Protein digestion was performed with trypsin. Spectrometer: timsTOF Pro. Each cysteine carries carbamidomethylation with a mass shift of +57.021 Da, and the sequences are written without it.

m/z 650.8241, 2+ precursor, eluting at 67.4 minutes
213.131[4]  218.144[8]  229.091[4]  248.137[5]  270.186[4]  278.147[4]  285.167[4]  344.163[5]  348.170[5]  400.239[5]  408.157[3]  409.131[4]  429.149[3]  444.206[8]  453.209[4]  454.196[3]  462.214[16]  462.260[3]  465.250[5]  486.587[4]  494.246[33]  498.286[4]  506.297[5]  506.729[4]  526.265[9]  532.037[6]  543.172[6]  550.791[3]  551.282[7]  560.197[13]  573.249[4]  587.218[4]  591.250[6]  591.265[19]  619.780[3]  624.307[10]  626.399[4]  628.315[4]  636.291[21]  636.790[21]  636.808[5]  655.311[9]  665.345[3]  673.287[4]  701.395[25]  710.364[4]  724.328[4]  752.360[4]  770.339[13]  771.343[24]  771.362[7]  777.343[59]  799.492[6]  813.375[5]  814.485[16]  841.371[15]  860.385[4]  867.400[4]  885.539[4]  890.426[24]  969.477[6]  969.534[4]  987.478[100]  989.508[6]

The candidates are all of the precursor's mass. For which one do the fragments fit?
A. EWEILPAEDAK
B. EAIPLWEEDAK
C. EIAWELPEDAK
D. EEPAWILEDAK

Option B. b and y ions matched to peaks: 1 for A, 7 for B, 3 for C and 1 for D.

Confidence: 0.99
Fragment matches: 462.214 = y4+, 591.265 = y5+, 777.343 = y6+, 890.426 = y7+, 987.478 = y8+, 494.246 = y8++, 550.791 = y9++, 444.206 = y4-H2O+, 573.249 = y5-H2O+, 969.477 = y8-H2O+, 506.297 = b5-H2O+, 526.265 = int. PLWE, 560.197 = int. WEED, 655.311 = int. PLWEE, 770.339 = int. PLWEED